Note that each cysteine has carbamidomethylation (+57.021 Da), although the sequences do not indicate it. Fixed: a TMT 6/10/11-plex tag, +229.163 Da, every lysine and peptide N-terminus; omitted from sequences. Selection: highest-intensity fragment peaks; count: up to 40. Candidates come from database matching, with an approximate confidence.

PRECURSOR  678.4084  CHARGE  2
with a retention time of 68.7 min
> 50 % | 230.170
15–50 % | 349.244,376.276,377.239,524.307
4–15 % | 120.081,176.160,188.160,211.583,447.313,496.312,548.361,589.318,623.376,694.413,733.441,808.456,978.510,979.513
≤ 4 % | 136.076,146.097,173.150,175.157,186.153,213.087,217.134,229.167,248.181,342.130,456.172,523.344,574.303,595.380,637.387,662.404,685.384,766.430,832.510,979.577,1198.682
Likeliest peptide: FFVANTAK
Estimated probability: 99%
Calculated monoisotopic mass: 1354.8015 Da
Mass error: +0.6 ppm
Matched intensity: 75%
Bonds covered: 7 of 7
Taxon: Mus musculus
Residues the ladder does not order: none
Peak annotations:
* 376.276 = y1 +K
* 447.313 = y2 +A
* 548.361 = y3 +T
* 662.404 = y4 +N
* 733.441 = y5 +A
* 832.510 = y6 +V
* 979.577 = y7 +F
* 377.239 = b1 +F
* 524.307 = b2 +F
* 623.376 = b3 +V
* 694.413 = b4 +A
* 808.456 = b5 +N
* 349.244 = a1
* 496.312 = a2
* 595.380 = a3
* 120.081 = imm(F)
* 230.170 = tag ion

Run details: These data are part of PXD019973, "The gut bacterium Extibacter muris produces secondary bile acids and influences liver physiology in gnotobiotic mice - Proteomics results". Taxon: Mus musculus. Protease: trypsin. Instrument used: Q Exactive HF.